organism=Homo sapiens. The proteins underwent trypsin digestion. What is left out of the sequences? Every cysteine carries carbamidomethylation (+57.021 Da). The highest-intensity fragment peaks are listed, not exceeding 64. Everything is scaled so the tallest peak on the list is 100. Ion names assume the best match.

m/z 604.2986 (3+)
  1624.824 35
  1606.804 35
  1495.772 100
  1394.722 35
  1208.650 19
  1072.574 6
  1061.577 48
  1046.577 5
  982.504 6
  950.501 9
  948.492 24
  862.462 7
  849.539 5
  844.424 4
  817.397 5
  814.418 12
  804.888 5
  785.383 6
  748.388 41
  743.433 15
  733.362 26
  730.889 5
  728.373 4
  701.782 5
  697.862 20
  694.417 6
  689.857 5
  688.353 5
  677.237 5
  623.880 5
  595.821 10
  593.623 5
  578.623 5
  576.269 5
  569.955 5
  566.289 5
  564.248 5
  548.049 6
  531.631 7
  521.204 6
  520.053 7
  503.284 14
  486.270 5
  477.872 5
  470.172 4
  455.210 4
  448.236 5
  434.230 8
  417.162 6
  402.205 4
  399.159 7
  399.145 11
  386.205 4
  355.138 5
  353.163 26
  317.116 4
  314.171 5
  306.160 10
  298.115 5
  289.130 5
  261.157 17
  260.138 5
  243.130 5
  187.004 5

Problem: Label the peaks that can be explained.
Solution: {"y2": 261.157, "y4": 503.284, "y6": 733.362, "y8": 948.492, "y9": 1061.577, "y10": 1208.650, "y11": 1394.722, "y11(2+)": 697.862, "y12": 1495.772, "y12(2+)": 748.388, "y13": 1624.824, "b4": 417.162, "y7-NH3": 844.424, "y10-H2O(2+)": 595.821, "y13-H2O": 1606.804, "b4-H2O": 399.145}

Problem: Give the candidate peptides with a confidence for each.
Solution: DAETWFLSKTEELNK - 99%

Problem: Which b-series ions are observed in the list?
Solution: b4.

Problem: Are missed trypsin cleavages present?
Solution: 1 found, after K9.

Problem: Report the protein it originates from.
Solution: Keratin, type I cytoskeletal 16 (KRT16, P08779), residues 303 to 317.